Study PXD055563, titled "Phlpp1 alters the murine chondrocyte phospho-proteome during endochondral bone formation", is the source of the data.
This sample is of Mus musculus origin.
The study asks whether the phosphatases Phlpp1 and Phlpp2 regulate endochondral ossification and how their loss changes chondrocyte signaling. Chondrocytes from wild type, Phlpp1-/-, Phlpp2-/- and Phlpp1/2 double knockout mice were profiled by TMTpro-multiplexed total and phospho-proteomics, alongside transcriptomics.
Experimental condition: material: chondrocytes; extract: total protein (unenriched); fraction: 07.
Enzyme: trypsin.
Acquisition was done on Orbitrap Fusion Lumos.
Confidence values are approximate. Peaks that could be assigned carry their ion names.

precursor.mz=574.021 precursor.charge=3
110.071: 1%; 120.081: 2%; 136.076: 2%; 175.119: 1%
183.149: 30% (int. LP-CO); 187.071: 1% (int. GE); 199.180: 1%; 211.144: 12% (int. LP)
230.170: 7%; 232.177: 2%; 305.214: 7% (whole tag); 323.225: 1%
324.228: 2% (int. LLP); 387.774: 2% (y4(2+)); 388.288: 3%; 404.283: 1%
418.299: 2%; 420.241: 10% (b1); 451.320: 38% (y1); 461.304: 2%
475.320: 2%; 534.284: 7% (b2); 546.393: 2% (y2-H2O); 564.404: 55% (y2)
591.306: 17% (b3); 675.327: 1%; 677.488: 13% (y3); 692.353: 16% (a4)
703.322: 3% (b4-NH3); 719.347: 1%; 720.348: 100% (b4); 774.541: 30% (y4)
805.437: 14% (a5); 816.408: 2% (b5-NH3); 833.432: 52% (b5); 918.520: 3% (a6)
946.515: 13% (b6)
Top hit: (+304.21)-DNGELLPILK(+304.21)
Reliability: 99%
Modified residues: a TMTpro tag on the N-terminus and a TMTpro tag on K10
Calculated mass: 1719.0428 Da
Explained intensity: 94%
Bond coverage: 9 of 9
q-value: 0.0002